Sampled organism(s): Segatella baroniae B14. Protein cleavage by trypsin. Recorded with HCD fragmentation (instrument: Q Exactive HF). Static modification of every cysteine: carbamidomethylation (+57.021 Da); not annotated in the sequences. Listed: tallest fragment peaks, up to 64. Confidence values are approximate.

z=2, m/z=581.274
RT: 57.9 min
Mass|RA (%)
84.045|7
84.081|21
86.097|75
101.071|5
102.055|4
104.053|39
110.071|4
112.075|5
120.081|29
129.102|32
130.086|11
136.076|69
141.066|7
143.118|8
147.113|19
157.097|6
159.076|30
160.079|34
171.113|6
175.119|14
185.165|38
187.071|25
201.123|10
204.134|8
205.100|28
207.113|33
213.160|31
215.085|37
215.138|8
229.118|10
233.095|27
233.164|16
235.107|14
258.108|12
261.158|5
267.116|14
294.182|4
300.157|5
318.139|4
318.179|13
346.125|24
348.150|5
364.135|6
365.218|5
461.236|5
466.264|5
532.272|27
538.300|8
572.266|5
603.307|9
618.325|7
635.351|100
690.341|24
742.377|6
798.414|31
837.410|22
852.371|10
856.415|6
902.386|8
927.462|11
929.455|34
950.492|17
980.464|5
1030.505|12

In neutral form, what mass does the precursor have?
1160.533 Da; that is (m/z − 1.00728) times 2.

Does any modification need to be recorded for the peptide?
Modifications to report: none.

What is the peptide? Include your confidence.
MTMYPSYIR (99%)

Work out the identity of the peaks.
635.351 → y5
86.097 → immonium L/I
136.076 → immonium Y
104.053 → immonium M
215.085 → b2-18
929.455 → y7
798.414 → y6
205.100 → a2
233.095 → b2
346.125 → b3-18
175.119 → y1
318.179 → y5^2+
1030.505 → y8
538.300 → y4
618.325 → y5-17
364.135 → b3
461.236 → int PSYI
572.266 → parent-18^2+
Probably mixed in: LVIFSAPSGSGK (2+), giving y1 147.113, y2 204.134, b2 213.160, y6 532.272, y7 603.307, y8 690.341, y9 837.410, y10 950.492